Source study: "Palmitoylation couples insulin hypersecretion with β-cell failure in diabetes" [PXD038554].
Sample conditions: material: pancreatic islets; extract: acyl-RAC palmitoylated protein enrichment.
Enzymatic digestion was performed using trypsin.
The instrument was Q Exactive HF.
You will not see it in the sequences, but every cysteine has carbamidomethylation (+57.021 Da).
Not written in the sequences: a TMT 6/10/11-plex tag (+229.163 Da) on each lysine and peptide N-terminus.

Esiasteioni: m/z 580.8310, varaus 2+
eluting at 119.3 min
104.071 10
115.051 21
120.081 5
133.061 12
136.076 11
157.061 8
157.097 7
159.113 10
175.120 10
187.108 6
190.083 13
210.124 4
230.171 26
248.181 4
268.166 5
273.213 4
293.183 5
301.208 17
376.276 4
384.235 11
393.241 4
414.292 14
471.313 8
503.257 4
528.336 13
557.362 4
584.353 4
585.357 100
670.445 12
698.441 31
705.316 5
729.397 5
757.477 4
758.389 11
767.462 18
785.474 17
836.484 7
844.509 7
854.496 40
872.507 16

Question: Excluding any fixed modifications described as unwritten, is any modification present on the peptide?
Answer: No reportable modification.

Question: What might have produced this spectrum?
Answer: AIGGGLSSVGGG
Chance of being right: 99%

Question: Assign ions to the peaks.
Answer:
ion	m/z
y2-H2O	115.051
y2	133.061
int. VG	157.097
int. SV-CO	159.113
int. SV	187.108
y3	190.083
tag ion	230.171
a1	273.213
b1	301.208
b2	414.292
b3	471.313
b4	528.336
a5	557.362
b5	585.357
a6	670.445
b6	698.441
a7	757.477
b7-H2O	767.462
b7	785.474
a8	844.509
b8-H2O	854.496
b8	872.507